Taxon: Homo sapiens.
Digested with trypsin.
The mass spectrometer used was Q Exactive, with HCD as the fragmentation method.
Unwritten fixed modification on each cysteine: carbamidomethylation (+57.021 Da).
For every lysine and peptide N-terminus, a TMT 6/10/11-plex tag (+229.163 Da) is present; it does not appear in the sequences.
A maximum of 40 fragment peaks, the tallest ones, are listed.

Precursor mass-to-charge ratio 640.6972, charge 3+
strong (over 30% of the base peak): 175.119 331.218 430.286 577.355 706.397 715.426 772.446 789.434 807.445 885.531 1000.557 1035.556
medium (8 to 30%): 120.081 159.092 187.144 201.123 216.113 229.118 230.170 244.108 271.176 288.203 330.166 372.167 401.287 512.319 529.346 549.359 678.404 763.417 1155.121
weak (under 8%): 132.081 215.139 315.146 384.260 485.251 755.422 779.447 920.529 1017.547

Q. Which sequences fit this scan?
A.
* TVFETLDIGWQLLR 0.99

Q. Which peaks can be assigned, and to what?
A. y1 (175.12) | y2 (288.20) | y3 (401.29) | y4 (529.35) | y5 (715.43) | y6 (772.45) | y7 (885.53) | y8 (1000.56) | b1 (331.22) | b2 (430.29) | b3 (577.36) | b4 (706.40) | b5 (807.45) | b6 (920.53) | b7 (1035.56) | y2-NH3 (271.18) | y3-NH3 (384.26) | y4-NH3 (512.32) | y6-NH3 (755.42) | b5-H2O (789.43) | b7-H2O (1017.55) | a3 (549.36) | a4 (678.40) | a5 (779.45) | int. TL-CO (187.14) | int. LD-CO (201.12) | int. TL (215.14) | int. GW-CO (216.11) | int. LD (229.12) | int. GW (244.11) | int. WQ (315.15) | int. TLD (330.17) | int. GWQ (372.17) | int. IGWQ (485.25) | Imm-F (120.08) | Imm-W (159.09) | intact tag (230.17)

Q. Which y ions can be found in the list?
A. y1, y2, y3, y4, y5, y6, y7 and y8.

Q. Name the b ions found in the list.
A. b1, b2, b3, b4, b5, b6 and b7.